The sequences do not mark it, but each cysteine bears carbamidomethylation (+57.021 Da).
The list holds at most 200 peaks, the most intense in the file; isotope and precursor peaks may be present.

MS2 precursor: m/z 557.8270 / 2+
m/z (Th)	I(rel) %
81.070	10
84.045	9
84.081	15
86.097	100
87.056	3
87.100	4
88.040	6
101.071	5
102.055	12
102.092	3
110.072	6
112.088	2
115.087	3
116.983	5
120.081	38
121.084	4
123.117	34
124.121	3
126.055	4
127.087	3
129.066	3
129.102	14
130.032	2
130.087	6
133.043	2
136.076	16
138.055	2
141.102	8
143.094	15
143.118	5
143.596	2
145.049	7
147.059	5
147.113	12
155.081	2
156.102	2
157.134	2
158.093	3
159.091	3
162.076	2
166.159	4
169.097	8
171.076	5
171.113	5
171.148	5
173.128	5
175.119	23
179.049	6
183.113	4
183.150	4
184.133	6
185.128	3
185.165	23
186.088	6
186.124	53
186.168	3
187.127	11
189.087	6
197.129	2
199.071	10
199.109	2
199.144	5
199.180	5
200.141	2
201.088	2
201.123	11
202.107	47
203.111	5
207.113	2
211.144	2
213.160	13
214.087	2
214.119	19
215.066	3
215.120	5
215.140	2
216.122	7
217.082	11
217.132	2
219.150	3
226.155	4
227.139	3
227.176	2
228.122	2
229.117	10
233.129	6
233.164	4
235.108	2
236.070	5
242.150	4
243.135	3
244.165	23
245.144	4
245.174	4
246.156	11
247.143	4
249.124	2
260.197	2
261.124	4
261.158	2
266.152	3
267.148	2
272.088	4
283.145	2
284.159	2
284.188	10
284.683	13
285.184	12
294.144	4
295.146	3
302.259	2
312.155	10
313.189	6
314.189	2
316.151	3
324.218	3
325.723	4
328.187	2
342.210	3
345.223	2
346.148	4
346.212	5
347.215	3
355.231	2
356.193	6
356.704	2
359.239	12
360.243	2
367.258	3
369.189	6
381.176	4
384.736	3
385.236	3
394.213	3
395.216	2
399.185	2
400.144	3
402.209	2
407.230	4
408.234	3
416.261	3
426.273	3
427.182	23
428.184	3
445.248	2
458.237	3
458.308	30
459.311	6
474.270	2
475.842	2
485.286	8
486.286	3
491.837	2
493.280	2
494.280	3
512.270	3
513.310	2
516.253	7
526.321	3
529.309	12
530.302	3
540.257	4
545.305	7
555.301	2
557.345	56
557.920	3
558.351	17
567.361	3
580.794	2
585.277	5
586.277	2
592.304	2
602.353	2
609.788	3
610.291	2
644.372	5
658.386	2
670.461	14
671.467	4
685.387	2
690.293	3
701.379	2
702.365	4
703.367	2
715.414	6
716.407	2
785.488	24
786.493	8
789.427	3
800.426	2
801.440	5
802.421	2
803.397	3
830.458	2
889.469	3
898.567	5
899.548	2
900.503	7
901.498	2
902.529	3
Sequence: ESIDLVVLAR (99%)
Chemical formula: C49H87N13O16
Monoisotopic mass: 1113.6394 Da
Error: +0.1 ppm
Share of listed intensity explained: 26%
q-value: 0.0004
Species: Ectocarpus siliculosus
Observed mass: 1113.639 Da
Explained peaks: 175.12 y1, 246.16 y2, 359.24 y3, 458.31 y4, 670.46 y6, 785.49 y7, 898.57 y8, 217.08 b2, 158.09 y1-NH3, 342.21 y3-NH3, 384.74 y7-NH3 2+, 199.07 b2-H2O, 312.16 b3-H2O, 427.18 b4-H2O, 102.06 a1, 189.09 a2, 316.15 internal SID, 328.19 internal DLV, 84.05 imm. E-H2O, 86.10 imm. L/I, 88.04 imm. D, 112.09 imm. R-NH3, 87.10 imm. L/I iso1, 360.24 y3 iso1, 385.24 y7-NH3 2+ iso1, 428.18 b4-H2O iso1, 459.31 y4 iso1, 671.47 y6 iso1, 786.49 y7 iso1

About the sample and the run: Sample species: Ectocarpus siliculosus. The sample: strain: Ec32; material: histones from isolated nuclei; extract: acid-extracted histones, SDS-PAGE gel band, protease digest. Digestion of the proteins employed trypsin. Recorded with HCD fragmentation (instrument: Q Exactive HF-X).